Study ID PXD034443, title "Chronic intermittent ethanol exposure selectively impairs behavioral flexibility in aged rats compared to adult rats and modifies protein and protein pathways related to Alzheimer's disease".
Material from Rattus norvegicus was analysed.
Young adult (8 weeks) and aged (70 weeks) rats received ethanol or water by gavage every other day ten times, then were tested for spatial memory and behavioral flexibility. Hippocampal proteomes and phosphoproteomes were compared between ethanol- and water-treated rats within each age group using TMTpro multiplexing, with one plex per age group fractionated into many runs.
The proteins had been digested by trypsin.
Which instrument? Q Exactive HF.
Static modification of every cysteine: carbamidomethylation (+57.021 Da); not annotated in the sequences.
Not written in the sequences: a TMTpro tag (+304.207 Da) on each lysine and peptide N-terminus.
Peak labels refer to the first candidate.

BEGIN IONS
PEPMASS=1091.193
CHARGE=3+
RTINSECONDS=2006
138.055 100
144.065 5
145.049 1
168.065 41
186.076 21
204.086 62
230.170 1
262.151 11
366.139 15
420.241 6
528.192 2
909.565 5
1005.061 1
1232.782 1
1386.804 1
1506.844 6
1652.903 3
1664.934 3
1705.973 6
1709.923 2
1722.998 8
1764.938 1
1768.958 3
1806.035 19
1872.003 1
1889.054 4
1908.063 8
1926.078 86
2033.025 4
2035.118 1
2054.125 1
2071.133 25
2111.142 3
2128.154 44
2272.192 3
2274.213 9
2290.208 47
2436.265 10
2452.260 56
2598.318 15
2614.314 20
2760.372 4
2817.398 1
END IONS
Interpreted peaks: HexNAc fragment oxonium at 138.055; HexNAc fragment oxonium at 144.065; HexNAc-2H2O oxonium at 168.065; HexNAc-H2O oxonium at 186.076; HexNAc oxonium at 204.086; y2+ at 262.151; HexHexNAc oxonium at 366.139; b1+ at 420.241; Hex2HexNAc oxonium at 528.192; b3+ at 909.565; b6+ at 1232.782; Y0+ at 1722.998; Y1+ at 1926.078
Best match: DGKPLLNDSR with an N-glycan of about 1549 Da, composition not settled (90%)